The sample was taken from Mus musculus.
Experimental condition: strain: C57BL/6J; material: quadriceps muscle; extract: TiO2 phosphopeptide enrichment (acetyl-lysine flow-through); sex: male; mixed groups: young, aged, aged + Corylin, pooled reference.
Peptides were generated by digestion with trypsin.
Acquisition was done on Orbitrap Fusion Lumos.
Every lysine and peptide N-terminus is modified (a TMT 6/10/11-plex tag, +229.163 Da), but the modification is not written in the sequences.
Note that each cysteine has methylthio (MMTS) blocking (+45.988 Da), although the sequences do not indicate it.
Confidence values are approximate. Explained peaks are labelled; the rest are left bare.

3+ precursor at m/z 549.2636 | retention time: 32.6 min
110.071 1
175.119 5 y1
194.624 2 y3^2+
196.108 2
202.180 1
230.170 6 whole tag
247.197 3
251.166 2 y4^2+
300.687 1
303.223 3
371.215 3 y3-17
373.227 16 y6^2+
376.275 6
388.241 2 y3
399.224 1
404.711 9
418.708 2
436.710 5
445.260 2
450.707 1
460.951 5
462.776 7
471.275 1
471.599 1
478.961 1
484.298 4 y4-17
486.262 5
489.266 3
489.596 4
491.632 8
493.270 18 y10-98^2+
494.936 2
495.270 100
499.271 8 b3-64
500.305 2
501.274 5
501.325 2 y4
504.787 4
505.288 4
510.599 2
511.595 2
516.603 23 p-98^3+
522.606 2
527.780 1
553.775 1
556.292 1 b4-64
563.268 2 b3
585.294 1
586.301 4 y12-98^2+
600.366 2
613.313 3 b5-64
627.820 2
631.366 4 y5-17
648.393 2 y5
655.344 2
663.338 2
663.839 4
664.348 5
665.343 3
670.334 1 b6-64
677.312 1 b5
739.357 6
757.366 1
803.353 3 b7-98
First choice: M[Oxidation]ADGGGS[Phospho]PFLGRR (prob. 99%)
Mods: oxidation on M1 and phosphorylation on S7
Molecular formula: C63[13C]4H110N20[15N]O23PS
Theoretical neutral mass: 1644.7646 Da
Precursor error: +2.6 ppm
Explained intensity: 33%
Bonds covered: 7 of 12
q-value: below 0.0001
Species: Mus musculus